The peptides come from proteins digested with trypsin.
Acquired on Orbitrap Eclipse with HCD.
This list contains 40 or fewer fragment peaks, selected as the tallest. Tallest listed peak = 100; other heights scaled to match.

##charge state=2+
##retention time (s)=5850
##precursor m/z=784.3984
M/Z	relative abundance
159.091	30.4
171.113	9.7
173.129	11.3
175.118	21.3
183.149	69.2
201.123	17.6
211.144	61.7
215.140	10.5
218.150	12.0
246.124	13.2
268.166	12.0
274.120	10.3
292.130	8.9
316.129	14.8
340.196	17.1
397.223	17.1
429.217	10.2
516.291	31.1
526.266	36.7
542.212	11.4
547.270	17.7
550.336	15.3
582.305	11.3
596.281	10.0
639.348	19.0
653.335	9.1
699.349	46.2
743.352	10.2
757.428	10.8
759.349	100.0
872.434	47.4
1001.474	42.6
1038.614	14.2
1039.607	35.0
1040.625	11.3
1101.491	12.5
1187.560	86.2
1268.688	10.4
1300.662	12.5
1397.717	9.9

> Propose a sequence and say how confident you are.
AVPLWELPDAEEAK
Confidence: 0.99

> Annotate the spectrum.
218.150 [y2]; 547.270 [y5]; 759.349 [y7]; 872.434 [y8]; 1001.474 [y9]; 1187.560 [y10]; 1300.662 [y11]; 699.349 [y12²⁺]; 171.113 [b2]; 268.166 [b3]; 201.123 [y2-NH3]; 183.149 [internal PL-CO]; 211.144 [internal PL]; 316.129 [internal WE]; 397.223 [internal PLW]; 526.266 [internal PLWE]; 542.212 [internal PDAEE]; 639.348 [internal PLWEL]; 159.091 [Imm-W]